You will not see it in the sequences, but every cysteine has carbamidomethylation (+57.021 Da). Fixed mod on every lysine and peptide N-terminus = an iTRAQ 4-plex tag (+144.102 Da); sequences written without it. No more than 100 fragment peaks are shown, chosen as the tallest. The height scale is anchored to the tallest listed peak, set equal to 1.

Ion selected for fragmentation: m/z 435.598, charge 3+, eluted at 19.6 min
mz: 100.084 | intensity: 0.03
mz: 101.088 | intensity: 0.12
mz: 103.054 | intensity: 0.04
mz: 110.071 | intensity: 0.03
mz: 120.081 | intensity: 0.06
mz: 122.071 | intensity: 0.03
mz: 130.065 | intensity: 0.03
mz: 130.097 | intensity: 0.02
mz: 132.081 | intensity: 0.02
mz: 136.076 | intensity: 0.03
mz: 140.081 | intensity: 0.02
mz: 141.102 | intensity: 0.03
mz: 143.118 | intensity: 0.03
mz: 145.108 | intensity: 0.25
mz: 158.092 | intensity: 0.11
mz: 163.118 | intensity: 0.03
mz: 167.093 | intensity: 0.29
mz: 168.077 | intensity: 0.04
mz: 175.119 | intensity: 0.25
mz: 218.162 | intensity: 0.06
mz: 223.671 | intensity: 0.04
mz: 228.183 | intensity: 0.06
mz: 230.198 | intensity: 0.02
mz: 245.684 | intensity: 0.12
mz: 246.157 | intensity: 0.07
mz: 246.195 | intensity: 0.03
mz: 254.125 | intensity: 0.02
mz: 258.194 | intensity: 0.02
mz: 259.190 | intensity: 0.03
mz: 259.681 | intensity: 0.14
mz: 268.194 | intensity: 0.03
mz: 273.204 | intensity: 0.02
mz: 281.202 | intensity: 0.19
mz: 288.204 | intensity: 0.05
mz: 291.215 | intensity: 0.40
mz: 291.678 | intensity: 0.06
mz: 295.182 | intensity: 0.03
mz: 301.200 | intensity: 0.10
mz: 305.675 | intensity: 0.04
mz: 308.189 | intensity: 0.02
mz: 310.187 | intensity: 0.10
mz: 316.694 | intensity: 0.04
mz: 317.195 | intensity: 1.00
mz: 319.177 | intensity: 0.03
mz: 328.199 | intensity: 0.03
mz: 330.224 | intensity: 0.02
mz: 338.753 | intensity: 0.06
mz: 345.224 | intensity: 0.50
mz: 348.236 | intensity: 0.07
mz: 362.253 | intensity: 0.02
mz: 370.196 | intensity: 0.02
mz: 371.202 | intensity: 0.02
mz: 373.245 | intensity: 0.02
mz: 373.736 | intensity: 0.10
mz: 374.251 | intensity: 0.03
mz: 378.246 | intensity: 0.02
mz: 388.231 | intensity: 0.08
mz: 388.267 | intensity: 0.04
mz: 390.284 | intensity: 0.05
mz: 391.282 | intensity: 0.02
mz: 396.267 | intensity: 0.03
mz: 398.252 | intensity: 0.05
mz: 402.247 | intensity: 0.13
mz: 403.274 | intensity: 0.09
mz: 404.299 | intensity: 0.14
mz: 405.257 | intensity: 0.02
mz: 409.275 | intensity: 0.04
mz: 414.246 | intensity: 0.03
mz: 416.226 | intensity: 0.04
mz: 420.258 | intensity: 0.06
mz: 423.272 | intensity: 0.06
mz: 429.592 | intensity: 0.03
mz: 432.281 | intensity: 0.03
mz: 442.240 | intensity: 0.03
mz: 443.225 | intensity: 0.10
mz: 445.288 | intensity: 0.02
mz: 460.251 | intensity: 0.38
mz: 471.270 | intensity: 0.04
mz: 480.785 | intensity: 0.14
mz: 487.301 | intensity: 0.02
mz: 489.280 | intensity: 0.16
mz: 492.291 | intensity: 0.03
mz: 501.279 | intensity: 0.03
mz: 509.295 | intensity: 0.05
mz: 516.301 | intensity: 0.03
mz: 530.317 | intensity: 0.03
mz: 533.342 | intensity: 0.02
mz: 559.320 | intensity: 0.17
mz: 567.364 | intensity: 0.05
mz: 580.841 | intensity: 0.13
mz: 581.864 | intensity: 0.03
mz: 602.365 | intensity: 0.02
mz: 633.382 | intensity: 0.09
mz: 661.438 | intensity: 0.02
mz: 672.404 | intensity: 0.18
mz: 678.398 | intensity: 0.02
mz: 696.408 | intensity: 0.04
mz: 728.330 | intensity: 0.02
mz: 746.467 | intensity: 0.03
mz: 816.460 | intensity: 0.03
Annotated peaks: b3^2 317.20; y3 345.22; y4 460.25; y1 175.12; cleaved tag 145.11; y6 672.40; y5 559.32; b2^2 259.68; b6^2 480.79; y1-NH3 158.09; b4^2 373.74; y4-NH3 443.23; b3 633.38; int. KD 388.23; b1 246.16; a1 218.16; b5^2 423.27; b7^2 509.30; y2 288.20; y8^2 530.32; precursor-H2O^3 429.59; b4 746.47; y3-NH3 328.20; y4-H2O 442.24; b3-H2O^2 308.19
Suggested sequence: TKDIVN(deam)GLR - very high, 99%
Mods: deamidation on N6
Formula: C51[13C]6H101N15[15N]2O17
Calculated monoisotopic mass: 1303.7703 Da
Explained intensity: 50%
Bond coverage: 8 of 8
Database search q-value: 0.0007
Taxon: Homo sapiens
Residues the ladder does not order: none

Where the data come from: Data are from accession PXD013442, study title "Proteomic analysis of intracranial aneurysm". Origin (species): Homo sapiens. Sample conditions: material: brain vessel tissue; groups in itraq mix: control and three intracranial aneurysm subgroups (pooled). The proteins were cleaved with trypsin. Instrument: LTQ Orbitrap (fragmentation by HCD).